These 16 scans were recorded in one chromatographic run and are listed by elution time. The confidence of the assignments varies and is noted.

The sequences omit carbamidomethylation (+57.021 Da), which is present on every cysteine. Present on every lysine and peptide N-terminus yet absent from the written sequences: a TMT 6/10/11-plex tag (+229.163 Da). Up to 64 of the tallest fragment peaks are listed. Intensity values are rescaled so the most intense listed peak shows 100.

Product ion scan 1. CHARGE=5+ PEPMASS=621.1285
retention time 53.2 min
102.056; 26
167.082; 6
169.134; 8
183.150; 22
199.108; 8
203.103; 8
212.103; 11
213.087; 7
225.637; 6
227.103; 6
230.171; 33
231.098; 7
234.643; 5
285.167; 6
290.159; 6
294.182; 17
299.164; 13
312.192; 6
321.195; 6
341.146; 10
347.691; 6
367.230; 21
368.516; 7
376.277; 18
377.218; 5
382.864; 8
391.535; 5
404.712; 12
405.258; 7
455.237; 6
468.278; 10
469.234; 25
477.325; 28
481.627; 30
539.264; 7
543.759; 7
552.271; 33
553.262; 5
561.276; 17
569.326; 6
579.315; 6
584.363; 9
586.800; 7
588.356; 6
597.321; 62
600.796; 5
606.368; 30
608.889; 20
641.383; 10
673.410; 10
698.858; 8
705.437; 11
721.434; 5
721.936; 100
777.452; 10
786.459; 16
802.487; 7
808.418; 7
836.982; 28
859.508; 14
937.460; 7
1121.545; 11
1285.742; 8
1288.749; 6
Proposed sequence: HTEPNETT[Phospho]PLTEPEKGPVETK 85%; alternatively HTEPNET[Phospho]TPLTEPEKGPVETK 15%
Localization is not certain.
Explained peaks (top candidate): 376.28: y1, 477.33: y2, 606.37: y3, 705.44: y4, 802.49: y5, 859.51: y6, 608.89: y7^2, 673.41: y8^2, 721.94: y9^2, 481.63: y9^3, 786.46: y10^2, 836.98: y11^2, 367.23: b1, 468.28: b2, 234.64: b2^2, 597.32: b3, 299.16: b3^2, 347.69: b4^2, 808.42: b5, 404.71: b5^2, 937.46: b6, 469.23: b6^2, 588.36: y3-H2O, 777.45: y10-H2O^2, 225.64: b2-H2O^2, 579.32: b3-H2O, 290.16: b3-H2O^2, 1121.55: b8-H3PO4, 561.28: b8-H3PO4^2, 569.33: a3, 199.11: int EP-CO, 203.10: int TE-CO, 212.10: int PN, 213.09: int TE-H2O, 227.10: int EP, 231.10: int TE, 294.18: int PLT-H2O, 312.19: int PLT, 341.15: int EPN, 584.36: int PEK, 641.38: int PEKG, 102.06: E immonium, 230.17: whole tag

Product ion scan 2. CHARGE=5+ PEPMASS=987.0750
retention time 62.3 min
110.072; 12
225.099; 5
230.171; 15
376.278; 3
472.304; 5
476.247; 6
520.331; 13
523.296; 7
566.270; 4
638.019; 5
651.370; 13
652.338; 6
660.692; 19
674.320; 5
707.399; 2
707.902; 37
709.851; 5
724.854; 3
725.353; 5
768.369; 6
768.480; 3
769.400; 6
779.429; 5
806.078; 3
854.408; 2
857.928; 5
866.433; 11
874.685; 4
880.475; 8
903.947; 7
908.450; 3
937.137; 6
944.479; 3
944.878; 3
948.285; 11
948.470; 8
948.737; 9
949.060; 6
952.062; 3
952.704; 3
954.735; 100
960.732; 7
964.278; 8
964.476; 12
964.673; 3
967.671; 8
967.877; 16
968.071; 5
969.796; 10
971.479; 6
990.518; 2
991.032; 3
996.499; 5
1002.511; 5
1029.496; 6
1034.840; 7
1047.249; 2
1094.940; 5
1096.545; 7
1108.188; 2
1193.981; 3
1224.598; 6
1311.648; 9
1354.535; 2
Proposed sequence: NIEKPTGTDPAGRDS[Phospho]PIQSCQDLT[Phospho]PVSHSQSETQMGSK 60%; alternatively NIEKPTGTDPAGRDS[Phospho]PIQS[Phospho]CQDLTPVSHSQSETQMGSK 15%; alternatively NIEKPTGTDPAGRDSPIQS[Phospho]CQDLT[Phospho]PVSHSQSETQMGSK 10%
Localization is not certain.
Explained peaks (top candidate): 376.28: y1, 520.33: y3, 651.37: y4, 779.43: y5, 880.48: y6, 1096.55: y8, 1224.60: y9, 1311.65: y10, 724.85: y11^2, 768.37: y12^2, 866.43: y14^2, 472.30: b4^2, 707.90: b9^2, 806.08: b18^3, 857.93: y14-NH3^2, 990.52: b15-H3PO4^2, 110.07: H immonium, 230.17: whole tag, 725.35: y11^2 13C

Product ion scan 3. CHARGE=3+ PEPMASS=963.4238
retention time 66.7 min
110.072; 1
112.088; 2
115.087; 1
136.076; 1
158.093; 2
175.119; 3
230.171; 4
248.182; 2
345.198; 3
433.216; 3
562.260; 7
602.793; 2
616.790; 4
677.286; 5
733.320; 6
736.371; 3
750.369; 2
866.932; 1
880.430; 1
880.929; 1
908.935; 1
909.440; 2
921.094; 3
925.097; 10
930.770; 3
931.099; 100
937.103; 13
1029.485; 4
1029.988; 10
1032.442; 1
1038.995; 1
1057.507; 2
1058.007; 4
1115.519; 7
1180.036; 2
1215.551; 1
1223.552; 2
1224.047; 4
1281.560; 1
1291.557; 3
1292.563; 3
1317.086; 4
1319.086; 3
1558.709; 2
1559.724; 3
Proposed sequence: DSEGDSQGARPGLPYGLS[Phospho]DDESGGGR 90%
Explained peaks: 175.12: y1, 433.22: y5, 562.26: y6, 677.29: y7, 345.20: b1, 733.32: b5, 616.79: b10^2, 750.37: b13^2, 880.43: b15^2, 908.94: b16^2, 158.09: y1-NH3, 1291.56: y13-H3PO4, 1558.71: y16-H3PO4, 1029.49: y21-H3PO4^2, 1115.52: y23-H3PO4^2, 1180.04: y24-H3PO4^2, 1223.55: y25-H3PO4^2, 1215.55: b10-NH3, 1057.51: b19-H3PO4^2, 930.77: precursor-H3PO4^3, 112.09: R-NH3 immonium, 136.08: Y immonium, 230.17: whole tag, 880.93: b15^2 13C, 909.44: b16^2 13C, 1224.05: y25-H3PO4^2 13C, 1292.56: y13-H3PO4 13C

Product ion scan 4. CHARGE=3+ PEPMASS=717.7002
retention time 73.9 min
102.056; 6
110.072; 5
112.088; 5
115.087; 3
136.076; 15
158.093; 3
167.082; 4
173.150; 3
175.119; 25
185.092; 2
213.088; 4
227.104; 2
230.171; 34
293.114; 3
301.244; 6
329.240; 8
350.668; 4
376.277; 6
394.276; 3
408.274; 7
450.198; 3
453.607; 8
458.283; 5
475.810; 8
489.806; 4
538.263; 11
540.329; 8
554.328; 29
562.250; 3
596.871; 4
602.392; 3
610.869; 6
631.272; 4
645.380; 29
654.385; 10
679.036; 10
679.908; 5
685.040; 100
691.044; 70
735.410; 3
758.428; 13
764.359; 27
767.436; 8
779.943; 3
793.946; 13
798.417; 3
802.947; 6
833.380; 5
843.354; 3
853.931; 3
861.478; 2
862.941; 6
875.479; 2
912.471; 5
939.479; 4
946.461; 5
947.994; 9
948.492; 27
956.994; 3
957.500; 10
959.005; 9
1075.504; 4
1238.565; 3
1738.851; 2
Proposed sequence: VEKYEIS[Phospho]PEAYER 99%
Explained peaks: 175.12: y1, 538.26: y4, 764.36: y6, 329.24: b1, 458.28: b2, 408.27: b3^2, 489.81: b4^2, 554.33: b5^2, 610.87: b6^2, 158.09: y1-NH3, 450.20: y3-NH3, 833.38: y7-H3PO4, 946.46: y8-H3PO4, 1075.50: y9-H3PO4, 1238.57: y10-H3PO4, 862.94: y12-H3PO4^2, 645.38: b7-H3PO4^2, 758.43: b9-H3PO4^2, 798.42: b9-H2O^2, 793.95: b10-H3PO4^2, 875.48: b11-H3PO4^2, 301.24: a1, 685.04: precursor-H3PO4^3, 227.10: int PE, 293.11: int YE, 102.06: E immonium, 112.09: R-NH3 immonium, 136.08: Y immonium, 230.17: whole tag

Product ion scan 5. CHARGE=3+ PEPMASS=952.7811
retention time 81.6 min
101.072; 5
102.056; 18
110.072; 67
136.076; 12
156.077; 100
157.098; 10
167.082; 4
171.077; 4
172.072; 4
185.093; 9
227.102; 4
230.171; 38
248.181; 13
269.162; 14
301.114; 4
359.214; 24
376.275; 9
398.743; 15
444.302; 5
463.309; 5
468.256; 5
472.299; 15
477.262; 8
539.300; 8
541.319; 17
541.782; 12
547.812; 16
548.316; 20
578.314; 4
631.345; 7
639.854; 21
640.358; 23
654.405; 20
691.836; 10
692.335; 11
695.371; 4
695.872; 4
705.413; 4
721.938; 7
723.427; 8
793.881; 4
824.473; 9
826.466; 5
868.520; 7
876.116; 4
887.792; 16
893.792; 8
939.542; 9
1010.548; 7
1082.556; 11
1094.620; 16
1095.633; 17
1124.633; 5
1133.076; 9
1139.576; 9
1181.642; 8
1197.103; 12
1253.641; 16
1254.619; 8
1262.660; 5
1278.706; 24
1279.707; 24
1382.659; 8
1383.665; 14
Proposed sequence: ELS[Phospho]LS[Phospho]TEEGNEPSPEKNQLH 50%; alternatively ELS[Phospho]LST[Phospho]EEGNEPSPEKNQLH 40%; alternatively ELSLS[Phospho]T[Phospho]EEGNEPSPEKNQLH 10%
Localization is not certain.
Explained peaks (top candidate): 156.08: y1, 269.16: y2, 868.52: y5, 1094.62: y7, 547.81: y7^2, 1181.64: y8, 1278.71: y9, 639.85: y9^2, 359.21: b1, 472.30: b2, 539.30: y7-NH3^2, 631.35: y9-NH3^2, 695.37: y10-H2O^2, 695.87: y10-NH3^2, 541.32: b3-H3PO4, 654.41: b4-H3PO4, 444.30: a2, 157.10: int PS-CO, 167.08: int PS-H2O, 172.07: int GN, 185.09: int PS, 227.10: int EP, 301.11: int EGN, 826.47: int PEKNQ, 101.07: Q immonium, 102.06: E immonium, 110.07: H immonium, 230.17: whole tag, 548.32: y7^2 13C, 640.36: y9^2 13C, 1279.71: y9 13C

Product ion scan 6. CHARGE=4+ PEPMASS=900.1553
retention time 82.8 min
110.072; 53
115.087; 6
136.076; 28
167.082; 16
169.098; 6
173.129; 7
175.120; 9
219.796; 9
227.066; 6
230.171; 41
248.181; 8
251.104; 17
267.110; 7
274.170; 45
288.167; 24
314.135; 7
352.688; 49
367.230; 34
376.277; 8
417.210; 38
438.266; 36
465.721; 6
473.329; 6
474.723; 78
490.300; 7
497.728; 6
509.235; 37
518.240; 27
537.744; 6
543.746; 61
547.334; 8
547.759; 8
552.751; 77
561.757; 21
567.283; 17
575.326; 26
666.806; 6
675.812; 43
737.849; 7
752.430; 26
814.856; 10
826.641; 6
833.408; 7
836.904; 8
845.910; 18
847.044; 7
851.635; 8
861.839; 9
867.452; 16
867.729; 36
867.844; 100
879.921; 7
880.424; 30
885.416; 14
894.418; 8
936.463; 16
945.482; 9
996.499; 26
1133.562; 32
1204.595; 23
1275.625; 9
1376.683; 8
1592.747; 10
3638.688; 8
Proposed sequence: HAHEEDSSIDYDLS[Phospho]PTDTAAHEDYVTTRL 80%; alternatively HAHEEDSSIDYDLSPT[Phospho]DTAAHEDYVTTRL 15%
Localization is not certain.
Explained peaks (top candidate): 490.30: y4, 752.43: y6, 867.45: y7, 996.50: y8, 1133.56: y9, 567.28: y9^2, 1204.60: y10, 1275.63: y11, 1376.68: y12, 1592.75: y14, 367.23: b1, 438.27: b2, 575.33: b3, 288.17: b3^2, 352.69: b4^2, 833.41: b5, 417.21: b5^2, 474.72: b6^2, 518.24: b7^2, 561.76: b8^2, 675.81: b10^2, 814.86: b12^2, 737.85: y13-NH3^2, 836.90: y15-NH3^2, 879.92: y16-H3PO4^2, 936.46: y17-H3PO4^2, 465.72: b6-H2O^2, 509.24: b7-H2O^2, 552.75: b8-H2O^2, 666.81: b10-H2O^2, 547.33: a3, 267.11: int HE, 314.14: int PTD, 110.07: H immonium, 136.08: Y immonium, 230.17: whole tag

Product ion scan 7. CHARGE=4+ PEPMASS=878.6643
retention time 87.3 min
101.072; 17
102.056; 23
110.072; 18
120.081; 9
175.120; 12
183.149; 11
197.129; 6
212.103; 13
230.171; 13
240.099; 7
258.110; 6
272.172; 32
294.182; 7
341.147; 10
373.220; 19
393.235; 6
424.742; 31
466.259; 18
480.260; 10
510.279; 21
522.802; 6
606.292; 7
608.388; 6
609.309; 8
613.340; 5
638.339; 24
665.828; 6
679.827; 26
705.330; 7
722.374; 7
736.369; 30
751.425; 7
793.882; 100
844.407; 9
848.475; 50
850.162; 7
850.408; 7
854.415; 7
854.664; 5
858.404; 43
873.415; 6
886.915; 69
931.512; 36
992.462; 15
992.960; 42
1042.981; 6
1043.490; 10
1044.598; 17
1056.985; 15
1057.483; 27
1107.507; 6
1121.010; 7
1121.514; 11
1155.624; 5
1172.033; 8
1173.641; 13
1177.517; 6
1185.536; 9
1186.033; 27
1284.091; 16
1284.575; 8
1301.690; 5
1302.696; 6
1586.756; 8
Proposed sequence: YSEERESTFLDEGPNEQEIT[Phospho]PLQHTPR 99%
Explained peaks: 175.12: y1, 272.17: y2, 373.22: y3, 510.28: y4, 638.34: y5, 751.43: y6, 848.48: y7, 424.74: y7^2, 393.24: b1, 609.31: b3, 606.29: b8^2, 679.83: b9^2, 736.37: b10^2, 1586.76: b11, 793.88: b11^2, 858.40: b12^2, 886.92: b13^2, 992.46: b15^2, 1056.99: b16^2, 1121.01: b17^2, 1185.54: b18^2, 931.51: y8-H3PO4, 466.26: y8-H3PO4^2, 1044.60: y9-H3PO4, 522.80: y9-H3PO4^2, 1173.64: y10-H3PO4, 1301.69: y11-H3PO4, 212.10: int PN, 240.10: int EQ-H2O, 258.11: int EQ, 341.15: int PNE, 480.26: int LQHT, 101.07: Q immonium, 102.06: E immonium, 110.07: H immonium, 120.08: F immonium, 230.17: whole tag, 1057.48: b16^2 13C, 1121.51: b17^2 13C, 1302.70: y11-H3PO4 13C

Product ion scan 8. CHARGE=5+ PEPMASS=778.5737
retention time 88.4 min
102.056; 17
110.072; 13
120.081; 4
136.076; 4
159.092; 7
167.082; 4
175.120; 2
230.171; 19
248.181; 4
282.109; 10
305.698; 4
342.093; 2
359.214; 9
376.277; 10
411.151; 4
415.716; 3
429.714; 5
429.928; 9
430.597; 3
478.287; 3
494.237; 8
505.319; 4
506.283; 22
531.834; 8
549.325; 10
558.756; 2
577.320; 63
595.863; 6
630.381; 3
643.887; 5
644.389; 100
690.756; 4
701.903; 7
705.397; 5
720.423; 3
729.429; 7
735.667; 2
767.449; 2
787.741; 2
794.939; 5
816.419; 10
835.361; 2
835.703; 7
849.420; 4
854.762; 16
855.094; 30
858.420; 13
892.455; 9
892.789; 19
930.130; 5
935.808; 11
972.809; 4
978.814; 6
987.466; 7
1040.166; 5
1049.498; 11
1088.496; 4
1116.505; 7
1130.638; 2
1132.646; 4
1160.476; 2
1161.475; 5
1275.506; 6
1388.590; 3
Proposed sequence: EFAPS[Phospho]DEELDSYRHGEEWDPQKAEEK 99%
Explained peaks: 376.28: y1, 505.32: y2, 705.40: y4, 531.83: y5^2, 595.86: y6^2, 644.39: y7^2, 429.93: y7^3, 701.90: y8^2, 794.94: y9^2, 816.42: y16^3, 854.76: y17^3, 892.46: y18^3, 359.21: b1, 506.28: b2, 577.32: b3, 858.42: b6-H3PO4, 987.47: b7-H3PO4, 1116.51: b8-H3PO4, 478.29: a2, 549.33: a3, 102.06: E immonium, 110.07: H immonium, 120.08: F immonium, 136.08: Y immonium, 159.09: W immonium, 230.17: whole tag, 855.09: y17^3 13C, 892.79: y18^3 13C

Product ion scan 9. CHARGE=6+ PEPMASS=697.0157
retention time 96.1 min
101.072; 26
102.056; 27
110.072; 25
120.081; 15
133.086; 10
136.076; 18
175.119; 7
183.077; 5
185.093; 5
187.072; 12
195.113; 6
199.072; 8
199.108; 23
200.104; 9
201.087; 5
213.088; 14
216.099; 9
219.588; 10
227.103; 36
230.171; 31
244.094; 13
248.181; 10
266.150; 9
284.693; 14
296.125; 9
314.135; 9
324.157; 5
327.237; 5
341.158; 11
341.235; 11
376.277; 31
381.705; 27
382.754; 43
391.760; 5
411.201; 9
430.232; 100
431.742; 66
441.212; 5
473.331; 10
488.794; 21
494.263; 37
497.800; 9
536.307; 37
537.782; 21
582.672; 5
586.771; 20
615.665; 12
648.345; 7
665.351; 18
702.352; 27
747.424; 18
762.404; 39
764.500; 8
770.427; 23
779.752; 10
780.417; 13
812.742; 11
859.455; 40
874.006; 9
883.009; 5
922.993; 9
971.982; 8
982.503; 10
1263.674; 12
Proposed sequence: RLS[Phospho]LT[Phospho]PDPEKGEPPALDPESQGGEAQPPECK 90%
Explained peaks: 376.28: y1, 536.31: y2, 665.35: y3, 762.40: y4, 381.71: y4^2, 859.46: y5, 430.23: y5^2, 494.26: y6^2, 586.77: b7^2, 648.35: b3-H2O, 284.69: b3-H3PO4^2, 341.24: b4-H3PO4^2, 431.74: b5-H3PO4^2, 537.78: b7-H3PO4^2, 183.08: int EA-H2O, 185.09: int PD-CO, 187.07: int GE, 195.11: int PP, 199.11: int PE-CO, 200.10: int AQ, 201.09: int EA, 213.09: int PD, 216.10: int SQ, 227.10: int PE, 244.09: int GGE, 266.15: int PPA, 296.13: int PES-H2O, 314.14: int PES, 324.16: int EPP, 770.43: int PEKGE, 101.07: Q immonium, 102.06: E immonium, 230.17: whole tag

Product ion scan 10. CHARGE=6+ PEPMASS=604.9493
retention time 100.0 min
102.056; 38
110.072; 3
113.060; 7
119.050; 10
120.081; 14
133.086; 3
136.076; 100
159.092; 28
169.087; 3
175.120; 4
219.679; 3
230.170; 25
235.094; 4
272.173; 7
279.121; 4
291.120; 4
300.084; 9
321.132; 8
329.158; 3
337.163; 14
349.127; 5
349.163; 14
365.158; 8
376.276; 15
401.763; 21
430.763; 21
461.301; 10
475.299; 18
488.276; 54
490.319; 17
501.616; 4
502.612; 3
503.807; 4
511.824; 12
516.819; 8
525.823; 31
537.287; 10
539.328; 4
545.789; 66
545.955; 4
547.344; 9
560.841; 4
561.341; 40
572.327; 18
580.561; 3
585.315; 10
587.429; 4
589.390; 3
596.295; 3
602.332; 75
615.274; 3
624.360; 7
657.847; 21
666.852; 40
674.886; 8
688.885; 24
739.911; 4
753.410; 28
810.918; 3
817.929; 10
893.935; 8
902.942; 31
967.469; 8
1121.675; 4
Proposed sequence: KNTFTAWS[Phospho]EEDS[Phospho]DYEIDDRDVNK 60%; alternatively KNTFTAWS[Phospho]EEDSDY[Phospho]EIDDRDVNK 40%
Localization is not certain.
Explained peaks (top candidate): 376.28: y1, 490.32: y2, 589.39: y3, 430.76: y5^2, 488.28: y6^2, 545.79: y7^2, 602.33: y8^2, 666.85: y9^2, 587.43: b1, 401.76: b3^2, 475.30: b4^2, 525.82: b5^2, 1121.68: b6, 561.34: b6^2, 657.85: y9-H2O^2, 516.82: b5-H2O^2, 688.89: b8-H3PO4^2, 753.41: b9-H3PO4^2, 817.93: b10-H3PO4^2, 102.06: E immonium, 120.08: F immonium, 136.08: Y immonium, 159.09: W immonium, 230.17: whole tag

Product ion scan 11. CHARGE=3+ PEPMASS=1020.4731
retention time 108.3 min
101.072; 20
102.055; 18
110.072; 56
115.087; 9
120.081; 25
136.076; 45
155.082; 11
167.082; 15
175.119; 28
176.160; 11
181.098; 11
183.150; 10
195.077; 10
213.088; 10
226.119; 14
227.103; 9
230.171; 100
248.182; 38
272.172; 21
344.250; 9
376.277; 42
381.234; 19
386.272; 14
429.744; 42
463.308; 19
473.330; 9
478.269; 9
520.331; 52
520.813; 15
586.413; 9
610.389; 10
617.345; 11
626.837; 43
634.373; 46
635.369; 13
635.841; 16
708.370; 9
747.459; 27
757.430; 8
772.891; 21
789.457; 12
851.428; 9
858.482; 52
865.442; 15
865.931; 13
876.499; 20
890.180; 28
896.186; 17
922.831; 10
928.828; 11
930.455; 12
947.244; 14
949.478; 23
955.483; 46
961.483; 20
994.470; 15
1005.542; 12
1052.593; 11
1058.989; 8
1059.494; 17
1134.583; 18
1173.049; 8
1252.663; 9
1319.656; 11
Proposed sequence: RQQFS[Phospho]PLSDY[Phospho]EGQEEELNGSK 95%; alternatively RQQFS[Phospho]PLS[Phospho]DYEGQEEELNGSK 5%
Localization is not certain.
Explained peaks (top candidate): 376.28: y1, 463.31: y2, 520.33: y3, 634.37: y4, 747.46: y5, 876.50: y6, 1005.54: y7, 1134.58: y8, 1319.66: y10, 386.27: b1, 789.46: b4, 617.35: y4-NH3, 858.48: b5-H3PO4, 429.74: b5-H3PO4^2, 478.27: b6-H3PO4^2, 635.84: b9-H3PO4^2, 101.07: Q immonium, 102.06: E immonium, 120.08: F immonium, 136.08: Y immonium, 230.17: whole tag

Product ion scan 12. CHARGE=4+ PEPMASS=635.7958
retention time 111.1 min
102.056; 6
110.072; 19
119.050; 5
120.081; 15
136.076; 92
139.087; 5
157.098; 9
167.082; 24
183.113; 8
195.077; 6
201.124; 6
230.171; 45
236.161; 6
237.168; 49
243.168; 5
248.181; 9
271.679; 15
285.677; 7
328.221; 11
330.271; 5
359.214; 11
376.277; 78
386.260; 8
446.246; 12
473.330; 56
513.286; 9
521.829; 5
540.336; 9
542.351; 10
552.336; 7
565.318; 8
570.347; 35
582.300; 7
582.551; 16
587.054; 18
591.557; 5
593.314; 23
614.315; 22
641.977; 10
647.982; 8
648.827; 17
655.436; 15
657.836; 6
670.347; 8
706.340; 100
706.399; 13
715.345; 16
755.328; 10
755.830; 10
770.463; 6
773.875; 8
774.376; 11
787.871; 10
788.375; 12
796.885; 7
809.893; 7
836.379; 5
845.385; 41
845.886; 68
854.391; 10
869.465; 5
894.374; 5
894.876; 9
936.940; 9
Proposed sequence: ESFLYRSDS[Phospho]DYDLS[Phospho]PK 95%
Explained peaks: 376.28: y1, 473.33: y2, 237.17: y2^2, 359.21: b1, 446.25: b2, 593.31: b3, 706.40: b4, 869.47: b5, 513.29: b6^2, 614.32: b8^2, 755.33: b10^2, 894.37: b12^2, 542.35: y3-H3PO4, 271.68: y3-H3PO4^2, 655.44: y4-H3PO4, 328.22: y4-H3PO4^2, 770.46: y5-H3PO4, 648.83: b9-H3PO4^2, 706.34: b10-H3PO4^2, 787.87: b11-H3PO4^2, 845.39: b12-H3PO4^2, 565.32: a3, 102.06: E immonium, 120.08: F immonium, 136.08: Y immonium, 230.17: whole tag, 755.83: b10^2 13C, 788.38: b11-H3PO4^2 13C, 845.89: b12-H3PO4^2 13C, 894.88: b12^2 13C

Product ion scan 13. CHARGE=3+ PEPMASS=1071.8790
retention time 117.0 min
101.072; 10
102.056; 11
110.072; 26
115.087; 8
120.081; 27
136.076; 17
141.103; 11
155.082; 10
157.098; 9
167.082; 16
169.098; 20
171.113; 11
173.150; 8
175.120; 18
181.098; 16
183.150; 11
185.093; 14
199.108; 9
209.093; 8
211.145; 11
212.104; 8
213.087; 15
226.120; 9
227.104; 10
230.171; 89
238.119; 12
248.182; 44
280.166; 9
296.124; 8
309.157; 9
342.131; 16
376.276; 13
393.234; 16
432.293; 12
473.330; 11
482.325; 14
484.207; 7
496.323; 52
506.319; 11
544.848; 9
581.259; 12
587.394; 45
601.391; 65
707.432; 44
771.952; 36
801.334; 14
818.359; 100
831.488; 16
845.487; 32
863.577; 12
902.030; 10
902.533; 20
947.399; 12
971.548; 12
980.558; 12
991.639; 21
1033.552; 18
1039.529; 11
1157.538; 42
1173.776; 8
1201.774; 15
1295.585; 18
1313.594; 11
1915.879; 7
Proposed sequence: YIKQPLPDEFLSS[Phospho]PLEPGACNGSR 90%; alternatively YIKQPLPDEFLS[Phospho]SPLEPGACNGSR 10%
Localization is not certain.
Explained peaks (top candidate): 175.12: y1, 818.36: y8, 947.40: y9, 1157.54: y11, 393.23: b1, 506.32: b2, 863.58: b3, 432.29: b3^2, 991.64: b4, 496.32: b4^2, 544.85: b5^2, 1201.77: b6, 601.39: b6^2, 707.43: b8^2, 771.95: b9^2, 845.49: b10^2, 902.03: b11^2, 801.33: y8-NH3, 1313.59: y13-H3PO4, 1173.78: a6, 155.08: int PG, 183.15: int PL-CO, 185.09: int PD-CO, 199.11: int EP-CO, 209.09: int EP-H2O, 211.15: int PL, 213.09: int PD, 226.12: int QP, 227.10: int EP, 342.13: int PDE, 101.07: Q immonium, 102.06: E immonium, 120.08: F immonium, 136.08: Y immonium, 230.17: whole tag, 902.53: b11^2 13C

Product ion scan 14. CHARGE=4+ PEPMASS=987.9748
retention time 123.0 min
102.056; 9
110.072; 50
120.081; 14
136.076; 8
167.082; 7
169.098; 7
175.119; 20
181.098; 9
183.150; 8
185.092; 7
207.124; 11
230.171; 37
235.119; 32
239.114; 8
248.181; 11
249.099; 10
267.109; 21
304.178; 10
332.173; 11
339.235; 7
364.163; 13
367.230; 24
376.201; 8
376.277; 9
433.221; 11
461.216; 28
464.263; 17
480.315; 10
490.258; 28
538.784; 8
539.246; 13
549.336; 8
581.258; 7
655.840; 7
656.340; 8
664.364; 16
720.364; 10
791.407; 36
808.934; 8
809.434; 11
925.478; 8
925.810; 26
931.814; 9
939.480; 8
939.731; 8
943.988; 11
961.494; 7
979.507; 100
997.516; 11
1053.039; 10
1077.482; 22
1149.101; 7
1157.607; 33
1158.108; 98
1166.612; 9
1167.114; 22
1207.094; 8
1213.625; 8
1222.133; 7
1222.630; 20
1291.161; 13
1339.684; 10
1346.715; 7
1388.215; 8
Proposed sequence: HLS[Phospho]DSLDPPHEPLFAGPDRNPYLLS[Phospho]PTEAFAR 65%; alternatively HLSDS[Phospho]LDPPHEPLFAGPDRNPYLLS[Phospho]PTEAFAR 25%
Localization is not certain.
Explained peaks (top candidate): 175.12: y1, 464.26: y4, 791.41: y7, 367.23: b1, 480.32: b2, 1077.48: b7, 539.25: b7^2, 376.20: y3-NH3, 1346.72: y12-H3PO4, 808.93: y14-H3PO4^2, 1157.61: y21-H3PO4^2, 1222.13: y22-H3PO4^2, 549.34: b3-H3PO4, 664.36: b4-H3PO4, 979.51: b7-H3PO4, 490.26: b7-H3PO4^2, 538.78: b8-H3PO4^2, 655.84: b10-H3PO4^2, 720.36: b11-H3PO4^2, 339.24: a1, 207.12: int PH-CO, 235.12: int PH, 239.11: int HE-CO, 249.10: int HE-H2O, 267.11: int HE, 332.17: int PPH, 364.16: int PHE, 461.22: int PPHE, 102.06: E immonium, 110.07: H immonium, 120.08: F immonium, 136.08: Y immonium, 230.17: whole tag, 656.34: b10-H3PO4^2 13C, 809.43: y14-H3PO4^2 13C, 1222.63: y22-H3PO4^2 13C

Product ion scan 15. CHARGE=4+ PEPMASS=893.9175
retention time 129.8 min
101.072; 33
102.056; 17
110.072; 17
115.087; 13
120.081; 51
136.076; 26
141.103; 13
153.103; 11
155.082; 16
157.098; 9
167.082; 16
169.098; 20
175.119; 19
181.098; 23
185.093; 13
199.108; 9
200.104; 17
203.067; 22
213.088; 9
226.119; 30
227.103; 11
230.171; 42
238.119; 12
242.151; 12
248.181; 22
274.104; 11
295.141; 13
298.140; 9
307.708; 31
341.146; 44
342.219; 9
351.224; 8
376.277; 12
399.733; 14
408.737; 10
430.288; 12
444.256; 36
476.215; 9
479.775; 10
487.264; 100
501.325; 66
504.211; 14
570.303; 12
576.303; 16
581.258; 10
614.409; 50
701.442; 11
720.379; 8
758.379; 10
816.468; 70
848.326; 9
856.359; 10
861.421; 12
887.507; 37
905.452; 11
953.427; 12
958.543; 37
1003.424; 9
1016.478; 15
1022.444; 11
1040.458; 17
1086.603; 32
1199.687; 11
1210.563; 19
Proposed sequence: TVAISDAAQLPQDYCTT[Phospho]PGGTLFSTT[Phospho]PGGTR 45%; alternatively TVAISDAAQLPQDYCTTPGGT[Phospho]LFSTT[Phospho]PGGTR 15%; alternatively TVAISDAAQLPQDY[Phospho]CTTPGGTLFSTT[Phospho]PGGTR 15%; alternatively TVAISDAAQLPQDYCT[Phospho]TPGGTLFSTT[Phospho]PGGTR 10%
Localization is not certain.
Explained peaks (top candidate): 175.12: y1, 487.26: y5, 856.36: y8, 1003.42: y9, 430.29: b2, 501.33: b3, 614.41: b4, 701.44: b5, 816.47: b6, 887.51: b7, 958.54: b8, 1086.60: b9, 1199.69: b10, 570.30: y6-H3PO4, 758.38: y8-H3PO4, 905.45: y9-H3PO4, 155.08: int PG, 200.10: int AQ, 203.07: int SD, 226.12: int PQ, 242.15: int QL, 274.10: int SDA, 341.15: int PQD, 504.21: int PQDY, 101.07: Q immonium, 120.08: F immonium, 136.08: Y immonium, 230.17: whole tag

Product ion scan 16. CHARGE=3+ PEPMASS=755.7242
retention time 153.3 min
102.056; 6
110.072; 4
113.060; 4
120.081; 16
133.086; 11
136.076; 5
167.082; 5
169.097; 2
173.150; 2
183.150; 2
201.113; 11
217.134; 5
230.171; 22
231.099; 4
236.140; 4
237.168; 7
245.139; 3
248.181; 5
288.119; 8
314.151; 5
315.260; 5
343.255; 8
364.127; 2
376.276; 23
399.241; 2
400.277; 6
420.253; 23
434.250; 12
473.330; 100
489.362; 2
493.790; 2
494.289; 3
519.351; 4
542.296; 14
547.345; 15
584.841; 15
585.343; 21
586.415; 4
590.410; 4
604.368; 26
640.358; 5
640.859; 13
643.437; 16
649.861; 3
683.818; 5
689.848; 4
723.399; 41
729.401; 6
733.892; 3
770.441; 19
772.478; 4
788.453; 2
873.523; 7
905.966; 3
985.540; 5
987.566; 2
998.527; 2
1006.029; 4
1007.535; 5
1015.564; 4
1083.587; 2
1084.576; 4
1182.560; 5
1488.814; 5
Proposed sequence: IGFGPS[Phospho]PFS[Phospho]LTEGLPK 95%
Explained peaks: 376.28: y1, 473.33: y2, 237.17: y2^2, 586.42: y3, 643.44: y4, 772.48: y5, 873.52: y6, 343.26: b1, 400.28: b2, 547.35: b3, 604.37: b4, 770.44: b6-H3PO4, 315.26: a1, 519.35: a3, 231.10: int TE, 288.12: int TEG, 102.06: E immonium, 120.08: F immonium, 230.17: whole tag

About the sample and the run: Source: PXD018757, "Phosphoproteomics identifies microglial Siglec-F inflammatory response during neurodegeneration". This one is from Mus musculus. Conditions of this sample: method: TMT labelled, phosphopeptide enrichment, LC-MS/MS. Cleavage enzyme: trypsin. These are HCD spectra.